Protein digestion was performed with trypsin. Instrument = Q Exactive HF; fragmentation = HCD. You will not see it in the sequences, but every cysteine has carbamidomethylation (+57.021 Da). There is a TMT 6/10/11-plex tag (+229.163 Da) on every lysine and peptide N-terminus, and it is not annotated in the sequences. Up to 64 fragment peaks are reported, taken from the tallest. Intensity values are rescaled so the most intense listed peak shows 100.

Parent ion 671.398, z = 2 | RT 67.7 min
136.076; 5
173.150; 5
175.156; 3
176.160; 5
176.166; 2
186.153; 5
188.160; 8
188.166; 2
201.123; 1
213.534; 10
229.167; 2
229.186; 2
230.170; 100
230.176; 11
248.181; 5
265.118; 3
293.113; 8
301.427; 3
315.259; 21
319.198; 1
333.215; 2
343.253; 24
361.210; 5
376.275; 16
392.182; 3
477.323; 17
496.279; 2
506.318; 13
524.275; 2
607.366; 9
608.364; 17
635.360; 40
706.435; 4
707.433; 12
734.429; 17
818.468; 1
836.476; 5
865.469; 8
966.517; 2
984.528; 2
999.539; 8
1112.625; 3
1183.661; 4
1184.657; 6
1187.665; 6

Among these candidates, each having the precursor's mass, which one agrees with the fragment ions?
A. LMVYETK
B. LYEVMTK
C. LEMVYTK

Which one? B, LYEVMTK. How many b and y ions does each candidate match? 6 for A, 12 for B and 6 for C.

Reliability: 99%
Fragment assignments: 230.17 = cleaved tag | 635.36 = b(3) | 343.25 = b(1) | 315.26 = a(1) | 734.43 = b(4) | 608.36 = y(3) | 477.32 = y(2) | 376.28 = y(1) | 506.32 = b(2) | 707.43 = y(4) | 607.37 = a(3) | 293.11 = int. YE | 999.54 = y(6) | 865.47 = b(5) | 136.08 = immonium Y | 836.48 = y(5) | 706.44 = a(4) | 392.18 = int. YEV | 265.12 = int. YE-CO | 966.52 = b(6) | 818.47 = y(5)-H2O